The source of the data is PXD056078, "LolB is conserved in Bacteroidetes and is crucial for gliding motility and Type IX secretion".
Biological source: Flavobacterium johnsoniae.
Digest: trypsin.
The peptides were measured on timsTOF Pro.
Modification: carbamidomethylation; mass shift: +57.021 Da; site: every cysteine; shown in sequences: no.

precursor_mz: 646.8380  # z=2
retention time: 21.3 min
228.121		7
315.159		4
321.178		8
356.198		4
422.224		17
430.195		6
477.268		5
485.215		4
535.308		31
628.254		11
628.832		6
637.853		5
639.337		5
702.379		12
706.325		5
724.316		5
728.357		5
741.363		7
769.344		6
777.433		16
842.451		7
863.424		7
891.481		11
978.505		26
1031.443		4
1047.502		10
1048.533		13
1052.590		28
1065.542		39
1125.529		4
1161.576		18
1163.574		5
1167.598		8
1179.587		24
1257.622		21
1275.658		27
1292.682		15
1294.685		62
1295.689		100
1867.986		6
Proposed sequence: LNSSNEILTSSK
Conf.: confident
Calculated monoisotopic mass: 1291.6620 Da; Error: -0.4 ppm; Explained intensity: 33%; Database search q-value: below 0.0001; Source protein: histidine kinase (Fjoh_2085, A5FI60); Residues: 347-358; Residues whose order the peaks leave open: E6-I7, S10-K12
Interpreted peaks:
228.121		7 = unknown
315.159		4 = unknown
321.178		8 = y3
356.198		4 = unknown
422.224		17 = y4
430.195		6 = unknown
477.268		5 = unknown
485.215		4 = unknown
535.308		31 = y5
628.254		11 = b6-17
628.832		6 = unknown
637.853		5 = unknown
639.337		5 = unknown
702.379		12 = unknown
706.325		5 = unknown
724.316		5 = unknown
728.357		5 = unknown
741.363		7 = unknown
769.344		6 = unknown
777.433		16 = y7
842.451		7 = unknown
863.424		7 = unknown
891.481		11 = y8
978.505		26 = y9
1031.443		4 = unknown
1047.502		10 = unknown
1048.533		13 = unknown
1052.590		28 = unknown
1065.542		39 = y10
1125.529		4 = unknown
1161.576		18 = y11-18
1163.574		5 = unknown
1167.598		8 = unknown
1179.587		24 = y11
1257.622		21 = unknown
1275.658		27 = unknown
1292.682		15 = unknown
1294.685		62 = unknown
1295.689		100 = unknown
1867.986		6 = unknown